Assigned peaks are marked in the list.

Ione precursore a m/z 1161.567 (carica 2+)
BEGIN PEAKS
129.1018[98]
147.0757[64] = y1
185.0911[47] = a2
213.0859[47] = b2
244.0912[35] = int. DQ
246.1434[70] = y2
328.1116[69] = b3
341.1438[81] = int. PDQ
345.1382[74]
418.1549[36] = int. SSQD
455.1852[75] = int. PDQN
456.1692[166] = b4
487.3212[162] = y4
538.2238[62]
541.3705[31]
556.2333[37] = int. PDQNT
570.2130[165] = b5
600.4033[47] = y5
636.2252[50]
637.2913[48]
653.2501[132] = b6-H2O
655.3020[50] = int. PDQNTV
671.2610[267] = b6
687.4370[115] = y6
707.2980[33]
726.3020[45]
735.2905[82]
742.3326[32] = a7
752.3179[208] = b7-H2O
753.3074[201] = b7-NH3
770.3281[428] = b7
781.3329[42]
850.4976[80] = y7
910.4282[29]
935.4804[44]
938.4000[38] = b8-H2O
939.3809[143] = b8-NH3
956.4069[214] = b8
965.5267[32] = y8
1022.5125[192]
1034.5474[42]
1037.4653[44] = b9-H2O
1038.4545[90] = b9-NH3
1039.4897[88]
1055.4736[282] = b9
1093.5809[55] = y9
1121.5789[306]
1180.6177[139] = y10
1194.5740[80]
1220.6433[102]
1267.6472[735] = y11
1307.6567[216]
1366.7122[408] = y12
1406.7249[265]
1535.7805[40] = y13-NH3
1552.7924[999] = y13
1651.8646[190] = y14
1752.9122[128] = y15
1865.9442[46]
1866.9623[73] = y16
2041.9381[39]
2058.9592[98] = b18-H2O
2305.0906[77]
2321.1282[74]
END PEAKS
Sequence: DPDQNTVWVSSQDYSLKIVQ
ID confidence: 0.99
PTMs: none; Bond coverage: 17 of 19; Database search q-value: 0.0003; Protein match: Lymphocyte antigen 9 (LY9, A0A3Q1MKN9); Protein positions: 305-324; Measured neutral mass: 2321.119 Da

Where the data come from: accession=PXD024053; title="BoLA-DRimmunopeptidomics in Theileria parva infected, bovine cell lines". The sample was sourced from Bos taurus. No protease was used to prepare these peptides.